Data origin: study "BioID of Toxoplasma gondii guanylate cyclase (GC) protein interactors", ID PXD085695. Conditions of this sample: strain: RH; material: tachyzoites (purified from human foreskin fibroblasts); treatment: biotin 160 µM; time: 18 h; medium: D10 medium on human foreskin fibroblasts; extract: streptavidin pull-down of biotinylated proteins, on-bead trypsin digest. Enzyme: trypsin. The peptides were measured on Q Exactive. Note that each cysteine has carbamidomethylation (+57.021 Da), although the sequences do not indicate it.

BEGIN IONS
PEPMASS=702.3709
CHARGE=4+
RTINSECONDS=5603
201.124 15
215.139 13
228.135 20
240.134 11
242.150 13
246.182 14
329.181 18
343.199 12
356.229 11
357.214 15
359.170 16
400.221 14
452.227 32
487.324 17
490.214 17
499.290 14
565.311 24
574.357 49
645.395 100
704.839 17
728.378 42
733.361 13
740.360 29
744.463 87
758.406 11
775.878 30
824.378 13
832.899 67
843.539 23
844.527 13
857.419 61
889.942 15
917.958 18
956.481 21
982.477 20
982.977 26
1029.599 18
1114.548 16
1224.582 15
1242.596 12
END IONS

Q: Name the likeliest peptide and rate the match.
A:
- KVDVLTEQGDHDAAANLGEVVASLQVK (99%)

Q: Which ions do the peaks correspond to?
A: 201.12 = internal SL | 215.14 = internal LT | 228.14 = internal NL | 242.15 = internal LQ | 246.18 = y2 | 329.18 = internal SLQ | 343.20 = b3 | 356.23 = y3-H2O | 357.21 = y3-NH3 | 400.22 = internal ASLQ | 487.32 = y4 | 574.36 = y5 | 645.40 = y6 | 704.84 = b13++ | 740.36 = b14++ | 744.46 = y7 | 775.88 = b15++ | 824.38 = b16-NH3++ | 832.90 = b16++ | 843.54 = y8 | 917.96 = b18++ | 982.48 = b19++ | 982.98 = b19++ M+1 | 1029.60 = y10

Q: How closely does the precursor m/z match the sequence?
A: Error +1.3 ppm vs. calculated m/z 702.3700.

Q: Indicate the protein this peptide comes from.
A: Putative U1 snRNP-associated protein Usp106 (BN1205_071760, B9PLM3), residues 141 to 167.